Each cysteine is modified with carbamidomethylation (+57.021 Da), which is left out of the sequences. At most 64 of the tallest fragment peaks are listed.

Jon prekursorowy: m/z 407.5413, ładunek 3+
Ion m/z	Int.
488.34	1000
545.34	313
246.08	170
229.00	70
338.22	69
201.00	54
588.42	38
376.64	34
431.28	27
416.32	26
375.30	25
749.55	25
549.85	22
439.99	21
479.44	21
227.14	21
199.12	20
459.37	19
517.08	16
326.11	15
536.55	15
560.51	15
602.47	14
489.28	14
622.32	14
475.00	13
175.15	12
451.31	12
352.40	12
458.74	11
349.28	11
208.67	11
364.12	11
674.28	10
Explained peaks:
m/z 416.32: y3 +RLK
m/z 749.55: y6 +FAD
m/z 375.30: y6++
m/z 439.99: y7++ +E
m/z 488.34: y8++ +P
m/z 545.34: y9++ +N
m/z 246.08: b2 +MN
m/z 479.44: y8-H2O++
Candidate: MNPEFADRLK
Chance of being right: 99%
Lower-ranked matches: none found
Modifications: none
Formula: C53H85N15O16S
Precursor error: +0.1 ppm
Explained intensity: 73%
Bond coverage: 5 of 9
Neutral mass: 1219.602 Da
Order taken from the database: F5-D7, R8-K10

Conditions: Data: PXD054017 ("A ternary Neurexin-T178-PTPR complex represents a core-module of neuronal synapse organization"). Organisms in this study: Mus musculus and Rattus norvegicus. Conditions of this sample: material: brain membrane fraction; treatment: affinity purification with anti-NRX1A; method: Orbitrap Elite, CID top10. The peptides come from proteins digested with trypsin. Low-resolution MS/MS; allow 0.5 m/z on fragment masses.